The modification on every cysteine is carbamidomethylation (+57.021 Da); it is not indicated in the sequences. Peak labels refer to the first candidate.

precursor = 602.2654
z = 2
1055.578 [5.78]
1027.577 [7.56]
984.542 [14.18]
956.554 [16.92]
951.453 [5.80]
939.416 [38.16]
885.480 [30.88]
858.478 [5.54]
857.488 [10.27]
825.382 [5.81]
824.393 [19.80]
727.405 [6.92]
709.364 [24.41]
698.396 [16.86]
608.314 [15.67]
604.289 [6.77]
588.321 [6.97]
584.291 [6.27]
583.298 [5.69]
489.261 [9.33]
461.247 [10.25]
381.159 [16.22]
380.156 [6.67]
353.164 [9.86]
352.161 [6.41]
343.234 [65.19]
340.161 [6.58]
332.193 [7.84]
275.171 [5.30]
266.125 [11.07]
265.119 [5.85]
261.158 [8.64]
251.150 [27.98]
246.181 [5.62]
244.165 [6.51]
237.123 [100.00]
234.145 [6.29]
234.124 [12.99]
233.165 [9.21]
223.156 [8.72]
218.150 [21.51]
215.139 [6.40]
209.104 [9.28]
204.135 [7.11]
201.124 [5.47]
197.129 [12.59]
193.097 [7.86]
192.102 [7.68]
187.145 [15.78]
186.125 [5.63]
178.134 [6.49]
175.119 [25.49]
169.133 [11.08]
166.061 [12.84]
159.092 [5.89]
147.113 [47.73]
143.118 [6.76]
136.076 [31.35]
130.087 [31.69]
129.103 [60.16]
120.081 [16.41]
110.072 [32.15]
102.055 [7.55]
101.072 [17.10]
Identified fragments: nothing assigned
ID: none found
Neutral mass: 1202.516 Da

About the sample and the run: The sample analysed here came from Neurospora crassa. Sample details: strain: FGSC 2489; genotype: wild type; medium: Vogel's salts, pre-grown on 2% sucrose; treatment: D-galacturonic acid + L-rhamnose; dose: 1 mM each; time: 2 minute. The proteins were cleaved with trypsin. These spectra were measured on Q Exactive.